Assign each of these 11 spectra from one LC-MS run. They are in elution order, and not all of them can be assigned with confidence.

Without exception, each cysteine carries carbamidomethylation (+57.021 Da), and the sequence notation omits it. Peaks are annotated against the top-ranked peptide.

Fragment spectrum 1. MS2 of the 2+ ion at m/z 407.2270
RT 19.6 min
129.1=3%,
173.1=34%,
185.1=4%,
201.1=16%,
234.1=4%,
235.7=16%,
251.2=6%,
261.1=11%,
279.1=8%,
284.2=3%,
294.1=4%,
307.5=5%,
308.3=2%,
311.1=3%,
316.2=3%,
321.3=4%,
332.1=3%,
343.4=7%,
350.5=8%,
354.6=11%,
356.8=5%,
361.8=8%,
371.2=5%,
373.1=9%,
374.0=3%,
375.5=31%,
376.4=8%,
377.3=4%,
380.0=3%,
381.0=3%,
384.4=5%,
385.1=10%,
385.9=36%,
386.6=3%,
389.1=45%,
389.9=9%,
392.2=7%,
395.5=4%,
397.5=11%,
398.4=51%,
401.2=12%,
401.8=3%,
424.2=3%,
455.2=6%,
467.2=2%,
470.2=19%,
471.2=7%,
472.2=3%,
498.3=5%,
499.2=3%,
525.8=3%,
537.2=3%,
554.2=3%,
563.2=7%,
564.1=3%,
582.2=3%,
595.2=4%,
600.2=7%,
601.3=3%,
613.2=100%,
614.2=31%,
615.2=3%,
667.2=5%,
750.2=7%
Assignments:
- 613.2: y5
- 398.4: precursor-H2O(2+)
- 173.1: a2
- 614.2: y5 13C
- 201.1: b2
- 397.5: y3
- 498.3: y4
- 595.2: y5-H2O
- 554.2: b5
- 316.2: b3
- 129.1: y1-H2O
Suggested sequence: TVDTHIK, 0.98
Elemental formula: C35H60N10O12
Cleavages seen: 4 of 6
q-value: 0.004
Protein match: Transcriptional regulatory protein CreB (creB, P08368)

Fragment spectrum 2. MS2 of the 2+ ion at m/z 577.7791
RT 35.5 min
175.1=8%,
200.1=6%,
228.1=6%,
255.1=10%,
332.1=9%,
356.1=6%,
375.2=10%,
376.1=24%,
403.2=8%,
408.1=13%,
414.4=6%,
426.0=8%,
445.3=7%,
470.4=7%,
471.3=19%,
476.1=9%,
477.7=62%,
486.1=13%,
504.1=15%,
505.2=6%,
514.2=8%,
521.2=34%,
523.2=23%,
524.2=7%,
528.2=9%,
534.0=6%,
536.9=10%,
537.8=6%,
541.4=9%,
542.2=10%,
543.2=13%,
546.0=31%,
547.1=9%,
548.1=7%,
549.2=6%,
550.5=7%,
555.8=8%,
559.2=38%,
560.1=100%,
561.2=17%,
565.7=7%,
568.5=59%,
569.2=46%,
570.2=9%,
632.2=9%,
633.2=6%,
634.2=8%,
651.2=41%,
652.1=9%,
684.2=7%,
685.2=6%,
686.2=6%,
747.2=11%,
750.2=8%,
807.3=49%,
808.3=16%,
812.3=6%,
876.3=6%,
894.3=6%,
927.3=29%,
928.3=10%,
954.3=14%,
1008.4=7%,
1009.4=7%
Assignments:
- 477.7: y8(2+)
- 568.5: precursor-H2O(2+)
- 807.3: y7
- 651.2: y5
- 521.2: y9(2+)
- 376.1: y6(2+)
- 523.2: y4
- 808.3: y7 13C
- 504.1: b5
- 954.3: y8
- 408.1: y3
- 486.1: b5-H2O
- 747.2: b7
- 652.1: y5 13C
- 632.2: b6
- 476.1: a5
- 634.2: y5-NH3
- 750.2: y6
- 524.2: y4 13C
- 1008.4: b9
- 894.3: b8
- 876.3: b8-H2O
Suggested sequence: LSM(+15.99)GVQDFNK, 0.99
Elemental formula: C49H79N13O17S
Cleavages seen: 9 of 9
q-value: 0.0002
Protein match: Oxygen-independent coproporphyrinogen III oxidase (hemN, P32131)

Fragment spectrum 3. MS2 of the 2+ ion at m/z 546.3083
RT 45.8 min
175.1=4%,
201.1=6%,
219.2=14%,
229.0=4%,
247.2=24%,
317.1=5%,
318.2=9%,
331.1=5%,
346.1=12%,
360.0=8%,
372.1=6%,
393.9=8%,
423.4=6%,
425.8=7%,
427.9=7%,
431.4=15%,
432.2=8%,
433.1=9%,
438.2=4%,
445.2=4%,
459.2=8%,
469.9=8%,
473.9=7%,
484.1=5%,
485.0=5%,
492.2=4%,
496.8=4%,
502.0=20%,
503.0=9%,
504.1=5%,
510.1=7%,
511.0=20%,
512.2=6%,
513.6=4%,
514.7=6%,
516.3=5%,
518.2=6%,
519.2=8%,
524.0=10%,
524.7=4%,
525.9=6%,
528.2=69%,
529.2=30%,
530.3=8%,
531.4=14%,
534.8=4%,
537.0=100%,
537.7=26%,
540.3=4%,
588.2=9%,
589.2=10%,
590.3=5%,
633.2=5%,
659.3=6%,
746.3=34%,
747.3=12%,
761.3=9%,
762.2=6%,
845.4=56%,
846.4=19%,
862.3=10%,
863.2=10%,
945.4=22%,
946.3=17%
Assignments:
- 537.0: precursor-H2O(2+)
- 845.4: y8
- 746.3: y7
- 247.2: b2
- 945.4: b9
- 846.4: y8 13C
- 219.2: a2
- 747.3: y7 13C
- 346.1: b3
- 761.3: b7
- 433.1: b4
- 318.2: a3
- 459.2: y4
- 659.3: y6
- 331.1: y3
- 633.2: b6
- 229.0: b2-H2O
- 496.8: y9(2+)
Suggested sequence: VFVSEAQAIK, 0.99
Elemental formula: C50H82N12O15
Cleavages seen: 7 of 9
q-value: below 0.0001
Protein match: D-xylonate dehydratase YagF (yagF, P77596)

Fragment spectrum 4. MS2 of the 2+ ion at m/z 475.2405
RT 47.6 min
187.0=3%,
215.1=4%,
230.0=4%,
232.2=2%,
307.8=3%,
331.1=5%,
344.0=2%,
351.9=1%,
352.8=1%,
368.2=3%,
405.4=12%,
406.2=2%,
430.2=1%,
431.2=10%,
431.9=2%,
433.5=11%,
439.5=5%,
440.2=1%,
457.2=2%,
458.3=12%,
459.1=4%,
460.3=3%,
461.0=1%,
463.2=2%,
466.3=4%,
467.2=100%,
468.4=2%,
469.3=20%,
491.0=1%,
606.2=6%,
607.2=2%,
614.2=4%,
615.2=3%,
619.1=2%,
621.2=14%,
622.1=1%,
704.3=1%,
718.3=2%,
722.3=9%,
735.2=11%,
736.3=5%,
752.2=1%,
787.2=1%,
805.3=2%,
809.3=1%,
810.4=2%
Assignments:
- 467.2: precursor-NH3(2+)
- 735.2: y6
- 606.2: y5
- 331.1: y3
- 736.3: y6 13C
- 230.0: y4(2+)
- 466.3: precursor-H2O(2+)
- 187.0: a2
- 368.2: y6(2+)
- 344.0: b3
- 607.2: y5 13C
Suggested sequence: DVEFQVGR, 0.90
Elemental formula: C41H64N12O14
Cleavages seen: 4 of 7
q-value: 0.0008
Protein match: DNA ligase (ligA, Q8XBL5)

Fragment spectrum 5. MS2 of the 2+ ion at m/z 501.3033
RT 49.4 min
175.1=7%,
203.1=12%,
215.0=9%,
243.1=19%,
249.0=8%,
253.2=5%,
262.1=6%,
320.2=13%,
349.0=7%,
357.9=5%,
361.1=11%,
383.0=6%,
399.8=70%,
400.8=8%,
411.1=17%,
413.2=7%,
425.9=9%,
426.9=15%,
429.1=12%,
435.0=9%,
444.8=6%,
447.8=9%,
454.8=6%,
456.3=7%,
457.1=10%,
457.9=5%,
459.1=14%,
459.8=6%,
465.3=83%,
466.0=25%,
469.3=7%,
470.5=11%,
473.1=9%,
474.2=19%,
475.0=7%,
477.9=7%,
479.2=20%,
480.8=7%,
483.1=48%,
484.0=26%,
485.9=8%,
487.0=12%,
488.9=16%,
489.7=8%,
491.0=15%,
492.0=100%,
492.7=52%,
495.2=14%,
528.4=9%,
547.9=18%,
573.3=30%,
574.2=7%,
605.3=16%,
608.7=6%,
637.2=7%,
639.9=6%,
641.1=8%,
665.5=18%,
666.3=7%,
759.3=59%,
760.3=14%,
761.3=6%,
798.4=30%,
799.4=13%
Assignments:
- 492.0: precursor-H2O(2+)
- 759.3: y7
- 573.3: y5
- 474.2: y4
- 243.1: b2
- 411.1: b4-H2O
- 760.3: y7 13C
- 429.1: b4
- 361.1: y3
- 215.0: a2
- 528.4: b5
- 456.3: y4-H2O
- 475.0: y4 13C
- 574.2: y5 13C
- 175.1: y1
- 262.1: y2
- 444.8: y8(2+)
Suggested sequence: LESVVIVSR, 0.99
Elemental formula: C44H80N12O14
Cleavages seen: 7 of 8
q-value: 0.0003
Protein match: Phytase AppA (appA, P07102)

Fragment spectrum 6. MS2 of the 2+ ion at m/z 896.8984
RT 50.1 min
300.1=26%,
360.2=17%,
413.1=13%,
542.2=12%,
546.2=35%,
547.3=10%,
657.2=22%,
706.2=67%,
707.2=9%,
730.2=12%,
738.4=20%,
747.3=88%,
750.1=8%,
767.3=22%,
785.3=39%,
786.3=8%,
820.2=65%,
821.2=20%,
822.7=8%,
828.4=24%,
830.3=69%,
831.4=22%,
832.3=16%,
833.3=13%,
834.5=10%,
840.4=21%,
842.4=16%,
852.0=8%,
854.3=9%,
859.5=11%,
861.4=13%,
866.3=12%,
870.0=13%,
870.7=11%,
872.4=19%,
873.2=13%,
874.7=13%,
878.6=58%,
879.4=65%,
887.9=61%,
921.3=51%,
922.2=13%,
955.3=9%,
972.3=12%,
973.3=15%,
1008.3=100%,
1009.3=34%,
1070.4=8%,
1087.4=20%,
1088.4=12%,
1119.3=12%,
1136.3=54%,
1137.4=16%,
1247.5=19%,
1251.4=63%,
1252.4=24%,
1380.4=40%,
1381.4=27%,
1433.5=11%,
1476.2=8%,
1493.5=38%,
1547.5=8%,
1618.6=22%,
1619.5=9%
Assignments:
- 1008.3: y9
- 747.3: y13(2+)
- 706.2: y6
- 820.2: y7
- 1251.4: y11
- 887.9: precursor-H2O(2+)
- 1136.3: y10
- 921.3: y8
- 1380.4: y12
- 785.3: b6
- 1493.5: y13
- 546.2: y5
- 1009.3: y9 13C
- 1381.4: y12 13C
- 300.1: b2
- 1252.4: y11 13C
- 767.3: b6-H2O
- 657.2: b5
- 1618.6: b14
- 840.4: y14(2+)
- 738.4: y13-H2O(2+)
- 1087.4: b9
- 821.2: y7 13C
- 1247.5: b10
- 872.4: b7
- 360.2: y3
- 1137.4: y10 13C
- 973.3: b8
- 873.2: b7 13C
- 413.1: b3
- 922.2: y8 13C
- 1088.4: b9 13C
- 1119.3: y10-NH3
- 542.2: b4
- 1433.5: b12
- 547.3: y5 13C
- 707.2: y6 13C
- 854.3: b7-H2O
- 1619.5: b14 13C
- 955.3: b8-H2O
- 1547.5: b13
- 786.3: b6 13C
- 1070.4: b9-NH3
Suggested sequence: IWIEDQSTNCGENAR, 0.99
Elemental formula: C73H113N23O28S
Cleavages seen: 13 of 14
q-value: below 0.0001
Protein match: Protein YdcF (ydcF, P34209)

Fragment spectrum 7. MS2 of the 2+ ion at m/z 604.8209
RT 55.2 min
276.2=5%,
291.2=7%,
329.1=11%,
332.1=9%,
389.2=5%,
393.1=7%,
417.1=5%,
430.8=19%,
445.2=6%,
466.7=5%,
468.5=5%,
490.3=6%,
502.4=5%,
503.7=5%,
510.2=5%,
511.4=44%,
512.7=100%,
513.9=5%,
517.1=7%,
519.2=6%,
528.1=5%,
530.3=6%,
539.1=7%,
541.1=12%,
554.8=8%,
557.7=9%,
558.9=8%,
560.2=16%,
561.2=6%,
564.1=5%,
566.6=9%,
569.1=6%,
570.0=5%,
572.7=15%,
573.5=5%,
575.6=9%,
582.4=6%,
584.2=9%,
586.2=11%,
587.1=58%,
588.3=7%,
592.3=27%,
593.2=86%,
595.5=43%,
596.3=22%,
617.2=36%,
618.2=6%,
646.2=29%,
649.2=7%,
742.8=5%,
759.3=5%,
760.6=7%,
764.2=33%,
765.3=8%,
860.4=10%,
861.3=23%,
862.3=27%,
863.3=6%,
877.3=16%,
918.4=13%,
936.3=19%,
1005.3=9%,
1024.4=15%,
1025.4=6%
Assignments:
- 512.7: y10(2+)
- 595.5: precursor-H2O(2+)
- 617.2: y7
- 764.2: y8
- 592.3: b5
- 877.3: y9
- 560.2: y6
- 1024.4: y10
- 918.4: b9
- 860.4: y9-NH3
- 1005.3: b10
- 332.1: b3
- 765.3: y8 13C
- 291.2: y3
- 649.2: b6
- 1025.4: y10 13C
- 445.2: b4
- 618.2: y7 13C
- 561.2: y6 13C
- 417.1: a4
- 564.1: a5
Suggested sequence: AIFLM(+15.99)GPTASGK, 0.99
Elemental formula: C54H89N13O16S
Cleavages seen: 7 of 11
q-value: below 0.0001
Protein match: tRNA dimethylallyltransferase (miaA, Q8XDN3)

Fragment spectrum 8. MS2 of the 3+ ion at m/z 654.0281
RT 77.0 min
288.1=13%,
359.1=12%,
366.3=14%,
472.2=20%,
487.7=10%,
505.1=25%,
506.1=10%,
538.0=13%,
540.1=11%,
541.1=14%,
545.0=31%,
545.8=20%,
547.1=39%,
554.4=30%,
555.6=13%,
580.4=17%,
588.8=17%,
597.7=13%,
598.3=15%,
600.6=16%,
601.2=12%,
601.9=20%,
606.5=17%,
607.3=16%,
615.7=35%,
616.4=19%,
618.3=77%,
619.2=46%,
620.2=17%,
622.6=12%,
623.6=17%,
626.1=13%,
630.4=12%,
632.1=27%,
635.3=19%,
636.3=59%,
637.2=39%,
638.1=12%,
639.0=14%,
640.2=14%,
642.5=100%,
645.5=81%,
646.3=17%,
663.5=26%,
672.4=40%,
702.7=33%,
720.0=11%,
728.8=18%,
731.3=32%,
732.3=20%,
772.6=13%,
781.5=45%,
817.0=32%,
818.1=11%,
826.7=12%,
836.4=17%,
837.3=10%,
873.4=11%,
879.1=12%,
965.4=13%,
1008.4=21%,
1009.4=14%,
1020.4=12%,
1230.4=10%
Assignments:
- 618.3: y6
- 615.7: b14(2+)
- 731.3: y7
- 505.1: y5
- 732.3: y7 13C
- 728.8: b16(2+)
- 366.3: y7(2+)
- 601.2: y12(2+) or y6-NH3
- 879.1: b19(2+)
- 540.1: b7-H2O
- 873.4: b10
- 506.1: y5 13C
- 487.7: y10(2+)
Suggested sequence: GGTLAGTTTLNNGAILTLSGK, 0.90
Elemental formula: C83H146N24O30
Cleavages seen: 6 of 20
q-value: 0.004
Protein match: Antigen 43 (flu, P39180)

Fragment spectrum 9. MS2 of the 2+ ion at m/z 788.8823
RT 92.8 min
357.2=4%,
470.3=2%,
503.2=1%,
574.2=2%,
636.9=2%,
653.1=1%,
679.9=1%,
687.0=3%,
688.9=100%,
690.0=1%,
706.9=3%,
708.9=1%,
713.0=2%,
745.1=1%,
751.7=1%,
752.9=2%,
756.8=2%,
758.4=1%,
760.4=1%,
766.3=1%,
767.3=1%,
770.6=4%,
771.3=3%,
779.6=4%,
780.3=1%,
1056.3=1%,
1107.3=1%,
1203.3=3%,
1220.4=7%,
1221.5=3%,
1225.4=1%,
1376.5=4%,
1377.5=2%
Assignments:
- 1220.4: b10
- 357.2: y3
- 779.6: precursor-H2O(2+)
- 1203.3: b10-NH3
- 687.0: y11(2+)
- 1221.5: b10 13C
- 470.3: y4
Suggested sequence: GM(+15.99)FSMM(+15.99)NYLLPLK, 0.50; alternatively GM(+15.99)FSM(+15.99)MNYLLPLK, 0.35
Protein match: Phosphoenolpyruvate carboxykinase (ATP) (pckA, Q8X733)

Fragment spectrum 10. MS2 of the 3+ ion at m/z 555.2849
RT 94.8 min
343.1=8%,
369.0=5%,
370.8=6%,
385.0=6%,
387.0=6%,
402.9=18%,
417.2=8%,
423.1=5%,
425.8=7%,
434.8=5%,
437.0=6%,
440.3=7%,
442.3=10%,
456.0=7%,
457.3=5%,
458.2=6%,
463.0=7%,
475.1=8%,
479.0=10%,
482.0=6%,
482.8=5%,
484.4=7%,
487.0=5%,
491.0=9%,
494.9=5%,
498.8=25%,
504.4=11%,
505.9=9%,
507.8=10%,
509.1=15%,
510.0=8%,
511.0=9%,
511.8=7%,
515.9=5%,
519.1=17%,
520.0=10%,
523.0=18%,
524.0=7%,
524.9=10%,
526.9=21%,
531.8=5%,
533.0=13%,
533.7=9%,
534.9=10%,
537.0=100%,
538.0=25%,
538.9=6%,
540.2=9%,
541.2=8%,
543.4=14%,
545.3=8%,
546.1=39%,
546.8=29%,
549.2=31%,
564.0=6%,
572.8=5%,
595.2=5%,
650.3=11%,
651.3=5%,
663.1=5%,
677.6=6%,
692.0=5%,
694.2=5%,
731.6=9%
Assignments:
- 537.0: y4
- 549.2: precursor-H2O(3+)
- 538.0: y4 13C
- 650.3: y5
- 507.8: b9(2+)
- 651.3: y5 13C
Suggested sequence: LAM(+15.99)DYGFTVLNLYK, 0.90
Elemental formula: C78H118N16O22S
Cleavages seen: 2 of 13
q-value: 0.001
Protein match: Spermidine N(1)-acetyltransferase (speG, P0A952)

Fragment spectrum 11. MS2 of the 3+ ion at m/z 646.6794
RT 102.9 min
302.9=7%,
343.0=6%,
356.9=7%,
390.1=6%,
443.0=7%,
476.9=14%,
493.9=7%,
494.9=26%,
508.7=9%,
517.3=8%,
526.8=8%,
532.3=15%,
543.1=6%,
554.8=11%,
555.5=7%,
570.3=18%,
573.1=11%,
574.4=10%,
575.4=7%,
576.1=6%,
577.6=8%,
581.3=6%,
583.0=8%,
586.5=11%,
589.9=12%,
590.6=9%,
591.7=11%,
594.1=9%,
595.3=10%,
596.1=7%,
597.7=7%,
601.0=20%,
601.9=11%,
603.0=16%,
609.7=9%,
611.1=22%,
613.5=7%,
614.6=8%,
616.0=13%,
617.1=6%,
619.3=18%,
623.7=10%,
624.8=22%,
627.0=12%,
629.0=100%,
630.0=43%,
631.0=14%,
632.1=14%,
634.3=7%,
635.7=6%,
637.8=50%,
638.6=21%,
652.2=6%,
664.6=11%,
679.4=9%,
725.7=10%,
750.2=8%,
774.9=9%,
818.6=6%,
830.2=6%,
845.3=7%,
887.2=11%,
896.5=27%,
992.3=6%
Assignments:
- 896.5: b17(2+)
- 554.8: y10(2+)
- 725.7: b13(2+)
- 774.9: b14(2+)
- 634.3: y6-H2O
- 818.6: b15(2+)
- 652.2: y6
- 390.1: y4
Suggested sequence: SGPLAQYIVEDIYVSGVK, 0.90
Elemental formula: C89H140N20O28
Cleavages seen: 6 of 17
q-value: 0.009
Protein match: PTS system glucitol/sorbitol-specific EIIB component (srlE, P56580)

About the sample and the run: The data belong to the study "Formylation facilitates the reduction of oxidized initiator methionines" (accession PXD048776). Organism(s): Escherichia coli. The study asks how formylation or acetylation of initiator methionines affects their oxidation and their enzymatic reduction by methionine sulfoxide reductases. These two runs appear to be in vitro assays of a formylated MobB N-terminal substrate reduced by MsrA or by MsrB. The sample: method: C18 nanoLC, Orbitrap Fusion Lumos, positive mode, DDA CID. Peptides were produced with trypsin as the protease. Acquired with CID fragmentation. Fragment masses are of low resolution, good to about 0.5 m/z.